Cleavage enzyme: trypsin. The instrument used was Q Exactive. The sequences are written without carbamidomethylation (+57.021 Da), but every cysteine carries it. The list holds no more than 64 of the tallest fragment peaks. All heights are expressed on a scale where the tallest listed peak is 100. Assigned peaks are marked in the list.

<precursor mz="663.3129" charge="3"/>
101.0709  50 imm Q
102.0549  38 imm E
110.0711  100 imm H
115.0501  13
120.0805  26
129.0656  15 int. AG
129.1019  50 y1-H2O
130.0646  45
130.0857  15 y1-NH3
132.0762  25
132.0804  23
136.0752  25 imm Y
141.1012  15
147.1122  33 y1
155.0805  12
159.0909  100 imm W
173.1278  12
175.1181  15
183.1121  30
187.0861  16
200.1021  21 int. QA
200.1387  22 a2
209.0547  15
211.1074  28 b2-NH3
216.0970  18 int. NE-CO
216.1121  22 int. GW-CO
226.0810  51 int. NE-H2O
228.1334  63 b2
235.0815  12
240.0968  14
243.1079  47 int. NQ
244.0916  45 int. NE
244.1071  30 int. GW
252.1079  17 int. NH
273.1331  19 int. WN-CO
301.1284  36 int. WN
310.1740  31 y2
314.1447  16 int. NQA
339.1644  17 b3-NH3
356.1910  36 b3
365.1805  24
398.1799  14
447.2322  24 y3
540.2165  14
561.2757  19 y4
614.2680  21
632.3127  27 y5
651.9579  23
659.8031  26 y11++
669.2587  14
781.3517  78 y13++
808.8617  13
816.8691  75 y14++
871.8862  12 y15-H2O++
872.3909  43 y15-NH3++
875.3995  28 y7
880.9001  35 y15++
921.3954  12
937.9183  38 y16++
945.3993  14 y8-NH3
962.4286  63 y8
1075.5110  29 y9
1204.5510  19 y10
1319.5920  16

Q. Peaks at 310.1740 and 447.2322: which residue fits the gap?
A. Between the peaks lies a gap of 137.0582, matching histidine (H), for which the residue mass is 137.0589.

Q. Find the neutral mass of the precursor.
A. That works out to 1986.917 Da: (m/z − 1.00728) × 3.

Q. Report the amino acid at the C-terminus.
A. Lysine, K.

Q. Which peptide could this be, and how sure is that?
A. INQAGWNELSNEANHYK
Estimated probability: 99%

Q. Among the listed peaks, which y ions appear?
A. y1, y2, y3, y4, y5, y7, y8, y9, y10, y11, y13, y14, y15 and y16.

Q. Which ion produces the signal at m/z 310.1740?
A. At m/z 310.1740 the ion is y2, which denotes the last 2 residues (YK), charge 1+.

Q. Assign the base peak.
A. m/z 110.0711 corresponds to imm H, i.e. the immonium ion of histidine.